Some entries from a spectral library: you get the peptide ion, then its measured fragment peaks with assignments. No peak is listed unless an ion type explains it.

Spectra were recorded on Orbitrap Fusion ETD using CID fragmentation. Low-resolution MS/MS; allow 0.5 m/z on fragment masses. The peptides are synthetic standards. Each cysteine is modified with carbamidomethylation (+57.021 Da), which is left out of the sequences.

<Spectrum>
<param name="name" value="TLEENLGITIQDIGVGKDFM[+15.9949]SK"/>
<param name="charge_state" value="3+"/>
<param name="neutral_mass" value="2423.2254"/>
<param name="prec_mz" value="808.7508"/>
<peak_mz>473.3 671.0 682.4 683.4 684.3 700.4 701.3 727.5 778.1 834.7 853.5 854.4 863.1 870.4 919.7 976.8 1041.2 1105.8</peak_mz>
<i>2 3 6 7 2 8 3 6 39 14 4 2 100 3 17 25 32 99</i>
<annotation>"b4" "y12++" "b6-H2O" "b6-NH3" "b6-NH3 isotope" "b6" "b6 isotope" "y13++" "y14++" "y15++" "b8-NH3" "b8-NH3 isotope" "y16++" "b8" "y17++" "y18++" "y19++" "y20++"</annotation>
</Spectrum>
Confidence in the match: very high, 99%